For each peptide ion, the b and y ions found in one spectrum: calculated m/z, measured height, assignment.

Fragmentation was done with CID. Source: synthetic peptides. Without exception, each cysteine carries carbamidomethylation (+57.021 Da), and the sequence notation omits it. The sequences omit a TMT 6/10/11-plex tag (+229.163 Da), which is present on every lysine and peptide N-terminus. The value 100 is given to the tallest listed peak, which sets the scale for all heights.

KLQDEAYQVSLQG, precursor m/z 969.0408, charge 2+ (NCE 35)
503.282 = 1.0 "y5", 572.342 = 7.0 "b6^2", 587.428 = 4.0 "b1",
631.341 = 1.0 "y6", 653.874 = 13.0 "b7^2", 700.512 = 2.0 "b2",
717.903 = 62.0 "b8^2", 767.438 = 100.0 "b9^2", 810.953 = 69.0 "b10^2",
828.571 = 3.0 "b3", 867.496 = 25.0 "b11^2", 931.525 = 59.0 "b12^2",
943.598 = 19.0 "b4", 1072.640 = 6.0 "b5", 1143.677 = 9.0 "b6",
1306.741 = 13.0 "b7", 1434.799 = 9.0 "b8", 1533.868 = 10.0 "b9",
1620.900 = 3.0 "b10", 1733.984 = 2.0 "b11"

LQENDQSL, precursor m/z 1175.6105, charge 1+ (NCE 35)
343.254 = 2.0 "b1", 471.313 = 8.0 "b2", 600.355 = 13.0 "b3",
714.398 = 10.0 "b4", 829.425 = 100.0 "b5", 833.364 = 2.0 "y7",
957.484 = 33.0 "b6", 1044.516 = 28.0 "b7"

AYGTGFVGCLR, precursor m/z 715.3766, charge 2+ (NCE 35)
288.203 = 7.0 "y2", 301.207 = 64.0 "b1", 302.665 = 3.0 "y5^2",
376.200 = 33.0 "y6^2", 404.710 = 4.0 "y7^2", 448.234 = 11.0 "y3",
455.234 = 3.0 "y8^2", 464.271 = 37.0 "b2", 483.745 = 2.0 "y9^2",
505.255 = 43.0 "y4", 521.292 = 33.0 "b3", 604.324 = 37.0 "y5",
622.340 = 35.0 "b4", 679.361 = 65.0 "b5", 751.392 = 20.0 "y6",
808.413 = 43.0 "y7", 826.430 = 100.0 "b6", 909.461 = 33.0 "y8",
925.498 = 60.0 "b7", 966.483 = 94.0 "y9", 982.520 = 30.0 "b8",
1129.546 = 100.0 "y10", 1142.550 = 34.0 "b9", 1255.634 = 30.0 "b10"

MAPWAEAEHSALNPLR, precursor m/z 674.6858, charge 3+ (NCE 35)
288.203 = 2.6 "y2", 342.214 = 3.8 "y6^2", 361.211 = 5.1 "b1",
385.256 = 16.7 "y3", 385.730 = 5.1 "y7^2", 432.248 = 21.8 "b2",
454.259 = 39.7 "y8^2", 499.299 = 26.9 "y4", 518.780 = 7.7 "y9^2",
529.301 = 3.8 "b3", 554.299 = 20.5 "y10^2", 612.383 = 65.4 "y5",
618.820 = 17.9 "y11^2", 626.803 = 87.2 "b9^2", 654.339 = 20.5 "y12^2",
683.420 = 60.3 "y6", 705.837 = 23.1 "b11^2", 715.380 = 32.1 "b4",
747.378 = 12.8 "y13^2", 762.379 = 29.5 "b12^2", 770.452 = 100.0 "y7",
786.417 = 33.3 "b5", 795.905 = 7.7 "y14^2", 819.401 = 47.4 "b13^2",
831.423 = 10.3 "y15^2", 867.927 = 10.3 "b14^2", 907.511 = 52.6 "y8",
915.460 = 39.7 "b6", 924.469 = 20.5 "b15^2", 986.497 = 14.1 "b7",
1036.553 = 12.8 "y9", 1107.591 = 6.4 "y10", 1115.539 = 56.4 "b8",
1236.633 = 2.6 "y11", 1493.750 = 3.8 "y13"

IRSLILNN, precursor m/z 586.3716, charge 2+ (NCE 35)
247.104 = 3.0 "y2", 343.254 = 7.0 "b1", 350.239 = 2.0 "b4^2",
360.188 = 1.0 "y3", 406.781 = 7.0 "b5^2", 415.248 = 2.0 "y7^2",
463.323 = 25.0 "b6^2", 473.272 = 11.0 "y4", 499.355 = 6.0 "b2",
520.345 = 100.0 "b7^2", 586.356 = 1.0 "y5", 699.471 = 3.0 "b4",
812.556 = 6.0 "b5", 829.489 = 4.0 "y7", 925.640 = 9.0 "b6",
1039.682 = 3.0 "b7"

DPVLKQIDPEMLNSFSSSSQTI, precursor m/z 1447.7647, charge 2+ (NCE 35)
541.318 = 1.0 "b3", 654.402 = 7.0 "b4", 709.336 = 5.0 "y7",
856.405 = 1.0 "y8", 919.529 = 4.0 "b12^2", 976.550 = 2.0 "b13^2",
1011.660 = 5.0 "b5", 1057.480 = 1.0 "y10", 1137.116 = 2.0 "b16^2",
1139.719 = 7.0 "b6", 1180.632 = 1.0 "b17^2", 1224.148 = 2.0 "b18^2",
1252.803 = 13.0 "b7", 1267.664 = 3.0 "b19^2", 1275.670 = 1.0 "y21^2",
1301.604 = 1.0 "y12", 1331.694 = 6.0 "b20^2", 1367.830 = 100.0 "b8",
1382.217 = 6.0 "b21^2", 1430.647 = 3.0 "y13", 1527.700 = 30.0 "y14",
1593.925 = 8.0 "b10", 1642.726 = 3.0 "y15", 1724.966 = 3.0 "b11",
1838.050 = 2.0 "b12", 1952.093 = 4.0 "b13"

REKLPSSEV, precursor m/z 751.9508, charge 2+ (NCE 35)
386.271 = 6.0 "b1", 493.332 = 17.0 "b4^2", 515.314 = 7.0 "b2",
518.246 = 8.0 "y5", 541.858 = 5.0 "b5^2", 585.374 = 8.0 "b6^2",
628.890 = 10.0 "b7^2", 631.330 = 2.0 "y6", 693.411 = 100.0 "b8^2",
872.572 = 5.0 "b3", 985.656 = 13.0 "b4", 988.588 = 11.0 "y7",
1117.630 = 8.0 "y8", 1169.741 = 1.0 "b6", 1256.773 = 2.0 "b7"

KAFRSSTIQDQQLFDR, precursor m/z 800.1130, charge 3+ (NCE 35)
290.146 = 2.0 "y2", 329.736 = 2.0 "b2^2", 403.270 = 2.0 "b3^2",
437.214 = 3.0 "y3", 461.225 = 3.0 "y7^2", 481.321 = 7.0 "b4^2",
524.837 = 2.0 "b5^2", 525.254 = 3.0 "y8^2", 550.298 = 5.0 "y4",
568.353 = 6.0 "b6^2", 587.428 = 10.0 "b1", 618.877 = 7.0 "b7^2",
632.320 = 5.0 "y10^2", 658.465 = 6.0 "b2", 675.419 = 14.0 "b8^2",
678.357 = 3.0 "y5", 719.352 = 5.0 "y12^2", 739.448 = 26.0 "b9^2",
805.534 = 2.0 "b3", 806.416 = 23.0 "y6", 860.991 = 17.0 "b11^2",
870.937 = 1.0 "y14^2", 906.455 = 5.0 "y15^2", 921.442 = 8.0 "y7",
925.020 = 27.0 "b12^2", 961.635 = 4.0 "b4", 981.562 = 12.0 "b13^2",
1048.667 = 3.0 "b5", 1049.501 = 7.0 "y8", 1055.096 = 11.0 "b14^2",
1112.610 = 100.0 "b15^2", 1135.699 = 2.0 "b6", 1162.585 = 2.0 "y9",
1236.746 = 2.0 "b7", 1263.633 = 2.0 "y10", 1349.831 = 2.0 "b8",
1350.665 = 4.0 "y11", 1437.697 = 11.0 "y12", 1592.916 = 2.0 "b10",
1593.798 = 2.0 "y13"